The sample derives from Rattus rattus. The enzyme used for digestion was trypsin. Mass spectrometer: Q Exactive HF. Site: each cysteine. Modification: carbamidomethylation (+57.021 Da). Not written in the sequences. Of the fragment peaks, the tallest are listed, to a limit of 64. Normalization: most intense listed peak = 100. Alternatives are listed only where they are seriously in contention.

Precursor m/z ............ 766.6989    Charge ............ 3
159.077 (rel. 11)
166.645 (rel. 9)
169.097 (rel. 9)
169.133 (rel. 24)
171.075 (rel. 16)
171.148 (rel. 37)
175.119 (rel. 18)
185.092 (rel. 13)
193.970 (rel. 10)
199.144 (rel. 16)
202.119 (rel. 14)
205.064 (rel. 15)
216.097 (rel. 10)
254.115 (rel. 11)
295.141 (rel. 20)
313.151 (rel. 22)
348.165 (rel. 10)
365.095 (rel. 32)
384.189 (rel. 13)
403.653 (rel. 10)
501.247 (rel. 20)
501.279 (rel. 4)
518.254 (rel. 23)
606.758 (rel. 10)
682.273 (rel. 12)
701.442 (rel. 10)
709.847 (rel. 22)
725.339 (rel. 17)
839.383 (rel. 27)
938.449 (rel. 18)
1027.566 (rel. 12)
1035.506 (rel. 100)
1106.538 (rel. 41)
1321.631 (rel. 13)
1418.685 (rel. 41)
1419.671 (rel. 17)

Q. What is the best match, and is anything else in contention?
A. VVCGM(ox)LGFPSQAPVNSHYYR (confident)

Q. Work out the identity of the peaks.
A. int(AP) (169.097); a2 (171.148); y1 (175.119); int(PS) (185.092); b2 (199.144); int(GM(ox)) (205.064); int(SQ) (216.097); int(PSQ-H2O) (295.141); int(PSQ) (313.151); int(CGM(ox)) (365.095); int(PSQA) (384.189); y3 (501.247); y8^2 (518.254); y12^2 (709.847); y5 (725.339); y6 (839.383); y7 (938.449); y8 (1035.506); y9 (1106.538); y11 (1321.631); y12 (1418.685)